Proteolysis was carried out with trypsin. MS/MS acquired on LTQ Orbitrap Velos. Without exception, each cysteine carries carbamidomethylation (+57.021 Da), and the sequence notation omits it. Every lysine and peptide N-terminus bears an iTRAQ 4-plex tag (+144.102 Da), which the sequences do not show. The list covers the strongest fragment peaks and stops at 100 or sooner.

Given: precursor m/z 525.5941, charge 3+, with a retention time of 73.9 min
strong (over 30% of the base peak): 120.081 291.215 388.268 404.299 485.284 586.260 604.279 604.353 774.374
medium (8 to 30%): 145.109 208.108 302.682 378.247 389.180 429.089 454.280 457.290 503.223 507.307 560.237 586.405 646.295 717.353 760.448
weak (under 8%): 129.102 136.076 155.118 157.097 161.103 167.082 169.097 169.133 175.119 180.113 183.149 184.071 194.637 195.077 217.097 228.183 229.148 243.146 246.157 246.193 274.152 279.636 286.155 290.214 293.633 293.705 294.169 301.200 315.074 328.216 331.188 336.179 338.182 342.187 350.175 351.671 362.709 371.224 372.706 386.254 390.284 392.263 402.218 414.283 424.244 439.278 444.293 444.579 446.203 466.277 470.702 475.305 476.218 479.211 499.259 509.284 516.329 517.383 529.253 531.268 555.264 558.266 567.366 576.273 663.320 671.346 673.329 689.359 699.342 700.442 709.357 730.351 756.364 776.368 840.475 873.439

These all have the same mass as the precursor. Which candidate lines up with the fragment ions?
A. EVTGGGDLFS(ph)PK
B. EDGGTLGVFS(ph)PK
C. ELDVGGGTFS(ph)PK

B, peptide EDGGTLGVFS(ph)PK.

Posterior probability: 99%
Matched peaks: 291.215 y1 | 388.268 y2 | 194.637 y2++ | 555.264 y3 | 351.671 y4++ | 274.152 b1 | 389.180 b2 | 446.203 b3 | 503.223 b4 | 717.353 b6 | 774.374 b7 | 873.439 b8 | 457.290 y3-H3PO4 | 229.148 y3-H3PO4++ | 604.353 y4-H3PO4 | 302.682 y4-H3PO4++ | 760.448 y6-H3PO4 | 586.260 b5-H2O | 699.342 b6-H2O | 756.364 b7-H2O | 246.157 a1 | 689.359 a6 | 129.102 int GV-CO | 157.097 int GV | 315.074 int FS(ph) | 120.081 Imm-F | 145.109 whole tag